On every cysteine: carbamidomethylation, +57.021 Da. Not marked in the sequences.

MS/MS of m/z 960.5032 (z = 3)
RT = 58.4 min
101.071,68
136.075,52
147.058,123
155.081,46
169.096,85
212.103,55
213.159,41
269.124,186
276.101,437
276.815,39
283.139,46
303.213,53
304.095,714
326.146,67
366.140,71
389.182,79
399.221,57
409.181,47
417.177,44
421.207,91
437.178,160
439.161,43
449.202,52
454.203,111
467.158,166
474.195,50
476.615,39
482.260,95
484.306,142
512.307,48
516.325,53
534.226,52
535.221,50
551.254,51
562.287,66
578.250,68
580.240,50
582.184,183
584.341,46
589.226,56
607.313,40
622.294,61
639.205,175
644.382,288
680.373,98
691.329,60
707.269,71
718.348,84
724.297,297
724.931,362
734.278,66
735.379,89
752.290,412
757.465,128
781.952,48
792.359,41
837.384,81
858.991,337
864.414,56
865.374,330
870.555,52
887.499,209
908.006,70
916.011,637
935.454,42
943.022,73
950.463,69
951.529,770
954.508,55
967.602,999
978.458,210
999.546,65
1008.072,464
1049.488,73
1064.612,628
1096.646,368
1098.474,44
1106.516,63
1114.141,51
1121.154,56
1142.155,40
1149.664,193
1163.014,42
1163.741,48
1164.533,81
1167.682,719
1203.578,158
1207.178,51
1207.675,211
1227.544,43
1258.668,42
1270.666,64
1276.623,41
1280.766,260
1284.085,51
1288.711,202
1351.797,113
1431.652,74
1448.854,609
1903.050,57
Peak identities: 303.213 y2, 516.325 y4, 644.382 y5, 757.465 y6, 870.555 y7, 967.602 y8, 484.306 y8 2+, 1096.646 y9, 1167.682 y10, 584.341 y10 2+, 1280.766 y11, 1351.797 y12, 1448.854 y13, 724.931 y13 2+, 781.952 y14 2+, 858.991 y16 2+, 887.499 y17 2+, 916.011 y18 2+, 951.529 y19 2+, 1008.072 y20 2+, 1064.612 y21 2+, 1121.154 y22 2+, 1149.664 y23 2+, 1207.178 y24 2+, 1288.711 y25 2+, 304.095 b2, 467.158 b3, 582.184 b4, 639.205 b5, 752.290 b6, 865.374 b7, 978.458 b8, 1049.488 b9, 1106.516 b10, 1431.652 b14, 943.022 y19-NH3 2+, 734.278 b6-H2O, 147.058 a1, 276.101 a2, 439.161 a3, 724.297 a6, 837.384 a7, 950.463 a8, 954.508 precursor-H2O 3+, 155.081 internal GP, 169.096 internal PA, 212.103 internal NP, 269.124 internal PGN, 283.139 internal NPA, 326.146 internal GPGN, 399.221 internal DGIL, 449.202 internal YDGI, 482.260 internal PALAE, 101.071 imm Q, 136.075 imm Y
Matches:
1) (+43.01)-MEYDGILIAGGPGNPALAEPLIQNVRK, confident, 99%
Precursor mass error: -4.6 ppm
Measured neutral mass: 2878.488 Da

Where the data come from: In terms of species, the sample is from Homo sapiens. Sample details: clinical group: histologically normal; time: fetal; material: liver; extract: SDS-PAGE gel protein fractionation; method: gel fractionation, LTQ Orbitrap Velos; fraction: 04. Protein digestion was performed with trypsin. Spectra were acquired by HCD fragmentation.